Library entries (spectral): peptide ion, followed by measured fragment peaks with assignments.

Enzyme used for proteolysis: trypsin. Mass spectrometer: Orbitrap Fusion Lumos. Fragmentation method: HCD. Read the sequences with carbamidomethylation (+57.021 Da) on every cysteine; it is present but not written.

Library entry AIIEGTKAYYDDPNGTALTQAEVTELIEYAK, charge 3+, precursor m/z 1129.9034
120.0811 ... 23
129.1025 ... 39 <y1-H2O>
130.0866 ... 14 <y1-NH3>
136.0760 ... 36 <immonium Y>
138.0553 ... 33
147.1131 ... 32 <y1>
157.1339 ... 62 <a2>
168.0660 ... 12
185.1288 ... 58 <b2>
204.0871 ... 30
212.1034 ... 45 <int(PN)>
215.1393 ... 18 <int(LT)>
218.1503 ... 32 <y2>
219.1495 ... 16
230.1139 ... 30 <int(TQ)>
243.1344 ... 31 <int(IE)>
247.1445 ... 19
269.1251 ... 22 <int(PNG)>
298.2131 ... 29 <b3>
300.1564 ... 16 <int(IEG)>
301.1504 ... 13 <int(TQA)>
318.1818 ... 19
325.1523 ... 14
325.1873 ... 17
326.1722 ... 13 <int(TEL-H2O)>
335.1350 ... 24
344.1818 ... 20 <int(TEL)>
352.1623 ... 34
370.1733 ... 12 <int(PNGT)>
381.2143 ... 47 <y3>
383.1929 ... 12
427.2562 ... 15 <b4>
430.1939 ... 12 <int(TQAE)>
441.2007 ... 17
472.2432 ... 12
492.2465 ... 18 <y4-H2O>
510.2568 ... 64 <y4>
572.2943 ... 13
585.3259 ... 13 <b6>
623.3412 ... 41 <y5>
643.3316 ... 16
736.4256 ... 34 <y6>
766.4485 ... 17 <b8-H2O>
784.4579 ... 48 <b8>
854.4313 ... 14
865.4707 ... 27 <y7>
872.4399 ... 12
914.3920 ... 20
947.5223 ... 37 <b9>
966.5175 ... 64 <y8>
1043.4288 ... 17
1065.5854 ... 40 <y9>
1110.5923 ... 16 <b10>
1127.5038 ... 13
1156.5179 ... 23
1194.6295 ... 48 <y10>
1225.6132 ... 27 <b11>
1265.6737 ... 55 <y11>
1322.6306 ... 13 <b12-H2O>
1340.6394 ... 100 <b12>
1376.7115 ... 16
1393.7318 ... 23 <y12>
1494.7736 ... 46 <y13>
1607.8597 ... 14 <y14>
Est. probability: 99%